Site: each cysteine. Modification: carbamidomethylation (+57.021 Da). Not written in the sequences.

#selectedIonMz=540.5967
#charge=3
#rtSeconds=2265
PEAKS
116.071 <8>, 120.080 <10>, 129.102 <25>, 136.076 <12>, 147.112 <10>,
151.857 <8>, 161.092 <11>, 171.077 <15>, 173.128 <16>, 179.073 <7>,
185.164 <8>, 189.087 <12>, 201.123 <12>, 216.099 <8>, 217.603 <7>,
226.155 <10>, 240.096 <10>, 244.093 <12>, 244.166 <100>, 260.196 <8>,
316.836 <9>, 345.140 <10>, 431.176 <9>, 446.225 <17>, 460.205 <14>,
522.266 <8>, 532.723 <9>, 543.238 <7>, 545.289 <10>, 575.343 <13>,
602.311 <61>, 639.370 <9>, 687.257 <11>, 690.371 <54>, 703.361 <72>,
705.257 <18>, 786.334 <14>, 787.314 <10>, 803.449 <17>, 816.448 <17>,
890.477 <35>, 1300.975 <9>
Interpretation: NETSGSEVLTGVSDPK
Estimated probability: 0.99
Not ruled out: -
PTMs: none
Elemental formula: C66H110N18O29
Theoretical neutral mass: 1618.7686 Da
Precursor error: -0.2 ppm
Matched intensity: 60%
Backbone bonds with an ion: 10 of 15
Assignments:
* 129.102 = y(1)-18
* 147.112 = y(1)
* 161.092 = internal-TS-28
* 171.077 = internal-TS-18
* 189.087 = internal-TS
* 216.099 = a(2)
* 226.155 = y(2)-18
* 244.093 = b(2)
* 244.166 = y(2)
* 345.140 = b(3)
* 446.225 = y(4)
* 545.289 = y(5)
* 602.311 = y(6)
* 687.257 = b(7)-18
* 703.361 = y(7)
* 705.257 = b(7)
* 786.334 = b(8)-18
* 787.314 = b(8)-17
* 816.448 = y(8)

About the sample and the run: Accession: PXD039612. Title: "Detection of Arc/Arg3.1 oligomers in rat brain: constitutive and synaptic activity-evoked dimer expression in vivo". Organism: Rattus norvegicus. The proteins underwent trypsin digestion. The measurements used Orbitrap Exploris 480 as the mass spectrometer and HCD for fragmentation.